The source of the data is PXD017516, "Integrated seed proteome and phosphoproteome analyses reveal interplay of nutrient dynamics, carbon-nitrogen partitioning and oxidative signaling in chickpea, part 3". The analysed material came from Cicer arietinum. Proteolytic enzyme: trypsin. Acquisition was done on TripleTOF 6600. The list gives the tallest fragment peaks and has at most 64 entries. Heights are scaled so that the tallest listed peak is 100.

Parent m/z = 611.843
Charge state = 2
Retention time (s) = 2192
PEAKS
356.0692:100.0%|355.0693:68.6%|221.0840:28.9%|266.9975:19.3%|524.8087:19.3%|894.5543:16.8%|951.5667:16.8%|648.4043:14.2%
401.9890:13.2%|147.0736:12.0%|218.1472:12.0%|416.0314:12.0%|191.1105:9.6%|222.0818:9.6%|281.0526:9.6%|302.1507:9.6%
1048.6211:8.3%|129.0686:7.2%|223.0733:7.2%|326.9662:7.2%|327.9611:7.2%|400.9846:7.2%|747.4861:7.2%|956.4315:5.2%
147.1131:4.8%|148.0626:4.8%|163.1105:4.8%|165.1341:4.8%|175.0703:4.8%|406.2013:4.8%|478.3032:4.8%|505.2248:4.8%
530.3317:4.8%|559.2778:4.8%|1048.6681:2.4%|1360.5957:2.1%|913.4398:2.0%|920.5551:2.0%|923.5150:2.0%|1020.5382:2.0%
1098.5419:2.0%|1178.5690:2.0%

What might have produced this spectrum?
SSPGFVGLFLAK
Estimated probability: 99%

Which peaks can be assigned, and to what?
147.0736 (a2), 147.1131 (y1), 175.0703 (b2), 218.1472 (y2), 302.1507 (internal PGF), 478.3032 (y4), 524.8087 (y10^2+), 648.4043 (y6), 747.4861 (y7), 894.5543 (y8), 951.5667 (y9), 1048.6211 (y10)